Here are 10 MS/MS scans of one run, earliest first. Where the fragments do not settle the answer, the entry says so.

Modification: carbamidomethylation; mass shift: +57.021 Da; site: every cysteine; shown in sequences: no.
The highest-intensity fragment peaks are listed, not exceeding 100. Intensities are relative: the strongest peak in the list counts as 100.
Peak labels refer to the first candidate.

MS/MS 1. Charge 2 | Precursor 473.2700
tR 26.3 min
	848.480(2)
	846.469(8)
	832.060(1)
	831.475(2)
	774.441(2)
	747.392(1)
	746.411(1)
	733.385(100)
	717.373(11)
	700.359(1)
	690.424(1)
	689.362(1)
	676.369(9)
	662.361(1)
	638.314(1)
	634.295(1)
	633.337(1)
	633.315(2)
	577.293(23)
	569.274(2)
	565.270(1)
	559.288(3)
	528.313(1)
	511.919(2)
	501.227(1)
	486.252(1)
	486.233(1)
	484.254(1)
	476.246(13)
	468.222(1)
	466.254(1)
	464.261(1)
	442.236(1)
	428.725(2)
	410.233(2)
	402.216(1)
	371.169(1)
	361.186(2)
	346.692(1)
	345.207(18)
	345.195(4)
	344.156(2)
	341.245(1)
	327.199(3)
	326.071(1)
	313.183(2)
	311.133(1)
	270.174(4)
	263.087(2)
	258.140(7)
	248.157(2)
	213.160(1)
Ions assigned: -
Assignment: unidentified

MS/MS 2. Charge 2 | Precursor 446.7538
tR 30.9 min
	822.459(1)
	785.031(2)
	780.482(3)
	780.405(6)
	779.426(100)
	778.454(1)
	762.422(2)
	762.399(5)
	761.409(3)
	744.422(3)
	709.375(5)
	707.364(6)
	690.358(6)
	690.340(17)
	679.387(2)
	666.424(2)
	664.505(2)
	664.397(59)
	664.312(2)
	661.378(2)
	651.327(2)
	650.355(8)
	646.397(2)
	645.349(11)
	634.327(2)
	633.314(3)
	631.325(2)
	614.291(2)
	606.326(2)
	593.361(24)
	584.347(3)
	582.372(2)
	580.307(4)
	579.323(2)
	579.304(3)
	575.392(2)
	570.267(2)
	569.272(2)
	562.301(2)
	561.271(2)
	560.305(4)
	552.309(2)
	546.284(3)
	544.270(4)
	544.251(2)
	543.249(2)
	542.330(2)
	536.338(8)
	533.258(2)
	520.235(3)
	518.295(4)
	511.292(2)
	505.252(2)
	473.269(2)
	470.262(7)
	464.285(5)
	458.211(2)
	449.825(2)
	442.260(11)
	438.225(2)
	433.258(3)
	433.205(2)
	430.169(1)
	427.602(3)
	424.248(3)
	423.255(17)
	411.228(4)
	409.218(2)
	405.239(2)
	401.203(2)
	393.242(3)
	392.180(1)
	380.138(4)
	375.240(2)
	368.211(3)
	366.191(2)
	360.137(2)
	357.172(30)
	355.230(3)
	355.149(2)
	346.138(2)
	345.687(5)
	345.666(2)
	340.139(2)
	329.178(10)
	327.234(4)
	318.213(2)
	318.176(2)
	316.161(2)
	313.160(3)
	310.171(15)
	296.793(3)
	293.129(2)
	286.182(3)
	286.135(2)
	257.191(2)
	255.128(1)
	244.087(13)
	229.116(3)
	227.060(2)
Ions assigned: {"y2": 310.17, "y3": 423.26, "y4": 536.34, "y5": 593.36, "y6": 664.40, "y7": 779.43, "b2": 229.12, "b4": 357.17, "b5": 470.26, "y7-H2O": 761.41, "y7-NH3": 762.40, "a4": 329.18, "a5": 442.26, "internal-AGLI": 355.23}
Assignment: IDAGLIYK, 0.90
Residues the ladder does not order: Y7-K8

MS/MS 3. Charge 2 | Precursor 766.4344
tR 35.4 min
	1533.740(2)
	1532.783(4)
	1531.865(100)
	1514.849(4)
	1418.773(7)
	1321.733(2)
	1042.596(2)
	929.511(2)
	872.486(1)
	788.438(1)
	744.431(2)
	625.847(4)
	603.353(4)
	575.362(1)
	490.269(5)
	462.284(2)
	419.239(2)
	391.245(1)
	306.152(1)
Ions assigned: {"y3": 419.24, "y4": 490.27, "y5": 603.35, "y13": 1418.77, "b8": 872.49, "b9": 929.51, "b10": 1042.60, "parent": 1531.87}
Assignment: INELLTSTGLAPFR, 0.45 / FDKVLEDISPKLK, 0.05 / anything else, 0.50

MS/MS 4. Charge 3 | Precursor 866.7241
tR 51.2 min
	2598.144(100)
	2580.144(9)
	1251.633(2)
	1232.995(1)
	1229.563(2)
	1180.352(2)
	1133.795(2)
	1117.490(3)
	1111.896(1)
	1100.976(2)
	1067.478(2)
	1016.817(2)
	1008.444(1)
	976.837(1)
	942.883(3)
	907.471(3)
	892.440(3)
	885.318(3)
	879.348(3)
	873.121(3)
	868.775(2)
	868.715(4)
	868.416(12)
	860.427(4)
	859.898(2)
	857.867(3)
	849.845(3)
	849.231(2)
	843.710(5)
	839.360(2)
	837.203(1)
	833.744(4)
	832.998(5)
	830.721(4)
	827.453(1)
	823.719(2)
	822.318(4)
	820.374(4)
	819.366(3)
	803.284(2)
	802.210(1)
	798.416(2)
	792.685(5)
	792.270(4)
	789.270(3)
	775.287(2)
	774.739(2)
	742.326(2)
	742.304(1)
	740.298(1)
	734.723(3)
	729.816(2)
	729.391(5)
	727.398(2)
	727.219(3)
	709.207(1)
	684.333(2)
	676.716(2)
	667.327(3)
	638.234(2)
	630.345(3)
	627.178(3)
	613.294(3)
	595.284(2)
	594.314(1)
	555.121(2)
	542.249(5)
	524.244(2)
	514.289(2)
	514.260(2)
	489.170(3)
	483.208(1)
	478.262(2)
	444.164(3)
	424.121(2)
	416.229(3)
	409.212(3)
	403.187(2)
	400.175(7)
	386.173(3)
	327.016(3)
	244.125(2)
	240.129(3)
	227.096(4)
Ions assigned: -
Assignment: not identified

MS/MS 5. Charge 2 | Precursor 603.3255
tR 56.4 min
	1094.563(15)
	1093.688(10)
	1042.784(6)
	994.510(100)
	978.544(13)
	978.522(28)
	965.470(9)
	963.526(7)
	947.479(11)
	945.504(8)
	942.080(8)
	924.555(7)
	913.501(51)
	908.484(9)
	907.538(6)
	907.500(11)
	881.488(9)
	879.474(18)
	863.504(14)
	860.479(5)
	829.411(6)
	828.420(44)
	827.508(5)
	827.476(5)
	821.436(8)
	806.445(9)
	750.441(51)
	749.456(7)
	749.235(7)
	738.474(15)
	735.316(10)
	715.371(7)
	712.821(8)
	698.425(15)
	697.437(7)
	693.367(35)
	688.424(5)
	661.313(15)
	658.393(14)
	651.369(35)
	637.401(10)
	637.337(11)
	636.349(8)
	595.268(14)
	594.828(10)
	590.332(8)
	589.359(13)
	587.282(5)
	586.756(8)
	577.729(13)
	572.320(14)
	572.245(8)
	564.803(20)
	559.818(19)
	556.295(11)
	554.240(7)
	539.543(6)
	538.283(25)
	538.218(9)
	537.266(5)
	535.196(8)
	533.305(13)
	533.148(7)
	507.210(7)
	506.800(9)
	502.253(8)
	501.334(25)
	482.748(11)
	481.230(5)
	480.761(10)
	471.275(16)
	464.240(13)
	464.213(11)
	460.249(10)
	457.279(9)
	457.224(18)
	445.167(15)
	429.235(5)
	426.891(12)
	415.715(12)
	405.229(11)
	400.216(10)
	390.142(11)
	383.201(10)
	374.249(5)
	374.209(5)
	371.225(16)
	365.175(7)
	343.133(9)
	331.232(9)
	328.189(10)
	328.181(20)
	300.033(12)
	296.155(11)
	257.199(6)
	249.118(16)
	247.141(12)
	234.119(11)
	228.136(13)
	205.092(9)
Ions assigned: {"y6": 636.35, "y7": 693.37, "y8": 806.45, "y9": 907.50, "y10": 978.54, "b2": 228.14, "b4": 400.22, "b9": 827.48, "y10-H2O++": 480.76, "parent-NH3++": 594.83}
Assignment: NLATIGGSIFGR, 0.70 / anything else, 0.30

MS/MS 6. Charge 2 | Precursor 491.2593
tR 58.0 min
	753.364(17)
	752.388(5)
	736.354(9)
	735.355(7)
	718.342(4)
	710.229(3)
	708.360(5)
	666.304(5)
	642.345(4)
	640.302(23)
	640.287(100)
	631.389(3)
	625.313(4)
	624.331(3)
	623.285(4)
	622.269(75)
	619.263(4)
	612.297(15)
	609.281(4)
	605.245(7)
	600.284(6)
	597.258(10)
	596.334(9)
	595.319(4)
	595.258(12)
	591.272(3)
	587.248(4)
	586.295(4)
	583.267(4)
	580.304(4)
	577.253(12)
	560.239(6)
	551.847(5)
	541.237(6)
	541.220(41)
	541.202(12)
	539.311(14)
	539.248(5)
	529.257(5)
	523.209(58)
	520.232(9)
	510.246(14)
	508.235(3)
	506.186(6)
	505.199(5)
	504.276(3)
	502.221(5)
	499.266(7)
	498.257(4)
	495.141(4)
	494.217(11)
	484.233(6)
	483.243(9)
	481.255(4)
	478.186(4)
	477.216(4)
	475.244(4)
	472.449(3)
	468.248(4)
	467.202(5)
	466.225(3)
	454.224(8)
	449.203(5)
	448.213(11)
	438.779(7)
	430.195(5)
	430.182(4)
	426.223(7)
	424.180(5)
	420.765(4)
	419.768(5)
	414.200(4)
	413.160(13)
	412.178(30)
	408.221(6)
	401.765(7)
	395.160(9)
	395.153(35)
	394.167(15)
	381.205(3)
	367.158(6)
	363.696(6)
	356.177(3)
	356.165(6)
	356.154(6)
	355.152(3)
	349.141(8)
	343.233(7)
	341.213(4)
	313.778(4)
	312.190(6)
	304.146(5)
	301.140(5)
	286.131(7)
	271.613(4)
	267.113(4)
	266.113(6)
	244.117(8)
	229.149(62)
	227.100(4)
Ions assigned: -
Assignment: no confident match

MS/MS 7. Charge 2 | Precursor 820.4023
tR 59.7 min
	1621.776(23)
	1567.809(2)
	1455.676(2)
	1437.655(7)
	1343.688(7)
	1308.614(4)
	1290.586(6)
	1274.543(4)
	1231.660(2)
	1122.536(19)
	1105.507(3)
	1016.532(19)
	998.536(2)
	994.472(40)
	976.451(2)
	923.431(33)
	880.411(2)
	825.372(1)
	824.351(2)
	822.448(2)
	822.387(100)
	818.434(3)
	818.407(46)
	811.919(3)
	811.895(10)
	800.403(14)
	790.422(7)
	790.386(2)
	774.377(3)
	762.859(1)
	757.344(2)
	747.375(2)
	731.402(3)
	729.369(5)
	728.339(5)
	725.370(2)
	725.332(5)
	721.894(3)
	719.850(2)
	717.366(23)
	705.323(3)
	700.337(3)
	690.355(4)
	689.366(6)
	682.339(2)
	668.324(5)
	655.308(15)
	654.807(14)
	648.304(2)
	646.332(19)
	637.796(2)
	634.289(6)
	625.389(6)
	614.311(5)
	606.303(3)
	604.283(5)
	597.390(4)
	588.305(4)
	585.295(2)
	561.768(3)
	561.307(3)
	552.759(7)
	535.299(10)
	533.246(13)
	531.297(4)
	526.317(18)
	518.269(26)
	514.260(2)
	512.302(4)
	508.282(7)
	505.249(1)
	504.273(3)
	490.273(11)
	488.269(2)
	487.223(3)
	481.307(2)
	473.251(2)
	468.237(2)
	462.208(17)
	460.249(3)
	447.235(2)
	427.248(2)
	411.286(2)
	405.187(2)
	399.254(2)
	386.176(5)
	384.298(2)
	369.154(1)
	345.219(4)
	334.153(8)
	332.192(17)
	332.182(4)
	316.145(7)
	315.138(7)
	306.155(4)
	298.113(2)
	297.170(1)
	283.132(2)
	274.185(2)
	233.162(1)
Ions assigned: -
Assignment: not identified

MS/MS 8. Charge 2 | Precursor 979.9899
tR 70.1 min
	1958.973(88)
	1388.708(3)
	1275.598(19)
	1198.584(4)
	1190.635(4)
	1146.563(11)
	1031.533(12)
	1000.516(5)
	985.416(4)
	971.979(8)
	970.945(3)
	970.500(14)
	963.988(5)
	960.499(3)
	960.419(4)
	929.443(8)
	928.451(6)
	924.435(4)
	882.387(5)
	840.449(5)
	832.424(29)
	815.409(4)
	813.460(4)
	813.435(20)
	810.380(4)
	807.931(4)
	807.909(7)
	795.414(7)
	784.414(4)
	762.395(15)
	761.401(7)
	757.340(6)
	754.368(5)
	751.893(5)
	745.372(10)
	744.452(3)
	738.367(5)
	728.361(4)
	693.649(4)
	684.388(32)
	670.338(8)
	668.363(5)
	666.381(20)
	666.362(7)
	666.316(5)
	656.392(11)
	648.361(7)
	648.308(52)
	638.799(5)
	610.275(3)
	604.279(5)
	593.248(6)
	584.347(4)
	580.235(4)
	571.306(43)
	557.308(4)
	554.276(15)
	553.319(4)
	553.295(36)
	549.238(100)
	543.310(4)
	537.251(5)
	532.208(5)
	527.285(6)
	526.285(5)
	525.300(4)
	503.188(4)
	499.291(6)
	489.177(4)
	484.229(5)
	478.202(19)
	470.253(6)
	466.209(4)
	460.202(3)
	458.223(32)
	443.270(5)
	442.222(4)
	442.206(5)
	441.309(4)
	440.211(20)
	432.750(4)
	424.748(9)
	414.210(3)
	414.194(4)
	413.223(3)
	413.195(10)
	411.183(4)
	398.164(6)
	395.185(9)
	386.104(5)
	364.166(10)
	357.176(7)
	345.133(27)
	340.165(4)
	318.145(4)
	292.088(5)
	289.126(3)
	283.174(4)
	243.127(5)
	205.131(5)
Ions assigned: -
Assignment: no peptide assigned

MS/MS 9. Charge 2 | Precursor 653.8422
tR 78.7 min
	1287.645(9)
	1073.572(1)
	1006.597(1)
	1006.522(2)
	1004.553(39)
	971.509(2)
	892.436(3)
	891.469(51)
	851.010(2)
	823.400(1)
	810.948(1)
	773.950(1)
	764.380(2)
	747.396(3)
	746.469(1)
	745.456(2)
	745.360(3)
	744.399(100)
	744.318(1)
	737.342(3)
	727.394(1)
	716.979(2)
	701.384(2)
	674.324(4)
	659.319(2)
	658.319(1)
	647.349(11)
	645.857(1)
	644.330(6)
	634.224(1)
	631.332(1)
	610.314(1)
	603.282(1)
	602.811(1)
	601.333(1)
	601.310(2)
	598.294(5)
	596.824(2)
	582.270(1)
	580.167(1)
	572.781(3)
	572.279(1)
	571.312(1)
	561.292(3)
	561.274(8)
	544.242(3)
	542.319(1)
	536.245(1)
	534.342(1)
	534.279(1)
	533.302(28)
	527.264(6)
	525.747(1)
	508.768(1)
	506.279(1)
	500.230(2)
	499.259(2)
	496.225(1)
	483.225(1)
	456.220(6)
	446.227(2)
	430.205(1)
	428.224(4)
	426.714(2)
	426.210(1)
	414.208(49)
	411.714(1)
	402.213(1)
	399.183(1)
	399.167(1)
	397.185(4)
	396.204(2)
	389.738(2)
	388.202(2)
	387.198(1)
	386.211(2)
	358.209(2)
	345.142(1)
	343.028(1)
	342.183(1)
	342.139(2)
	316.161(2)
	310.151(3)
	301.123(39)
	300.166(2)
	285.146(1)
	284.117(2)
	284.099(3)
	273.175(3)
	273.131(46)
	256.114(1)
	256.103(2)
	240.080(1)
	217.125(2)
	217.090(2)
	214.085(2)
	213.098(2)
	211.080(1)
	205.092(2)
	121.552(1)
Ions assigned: -
Assignment: unidentified

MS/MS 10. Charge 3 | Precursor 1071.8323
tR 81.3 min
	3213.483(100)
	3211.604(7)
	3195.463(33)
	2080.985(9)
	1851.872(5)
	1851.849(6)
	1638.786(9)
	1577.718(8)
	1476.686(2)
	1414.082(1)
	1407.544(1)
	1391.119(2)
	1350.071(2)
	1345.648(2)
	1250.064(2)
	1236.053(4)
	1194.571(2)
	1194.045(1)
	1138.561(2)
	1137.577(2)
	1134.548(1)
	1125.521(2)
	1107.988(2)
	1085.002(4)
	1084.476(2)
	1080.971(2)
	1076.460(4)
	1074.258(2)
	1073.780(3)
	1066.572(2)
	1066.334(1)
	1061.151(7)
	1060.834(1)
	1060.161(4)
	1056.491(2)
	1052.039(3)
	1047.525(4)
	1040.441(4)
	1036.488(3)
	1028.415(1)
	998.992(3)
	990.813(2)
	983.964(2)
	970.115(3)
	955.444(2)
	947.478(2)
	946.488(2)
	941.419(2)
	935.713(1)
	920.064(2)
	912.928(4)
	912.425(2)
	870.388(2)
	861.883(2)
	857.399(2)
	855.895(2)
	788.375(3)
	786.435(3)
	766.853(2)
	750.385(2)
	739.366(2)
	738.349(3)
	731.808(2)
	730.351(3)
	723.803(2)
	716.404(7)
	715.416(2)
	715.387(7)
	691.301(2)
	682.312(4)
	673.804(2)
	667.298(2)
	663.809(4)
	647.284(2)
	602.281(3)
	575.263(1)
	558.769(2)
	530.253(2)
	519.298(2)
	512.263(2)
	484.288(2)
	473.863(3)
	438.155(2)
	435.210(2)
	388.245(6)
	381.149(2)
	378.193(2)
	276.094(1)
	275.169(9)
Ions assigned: -
Assignment: not identified

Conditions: Protein digestion was performed with trypsin.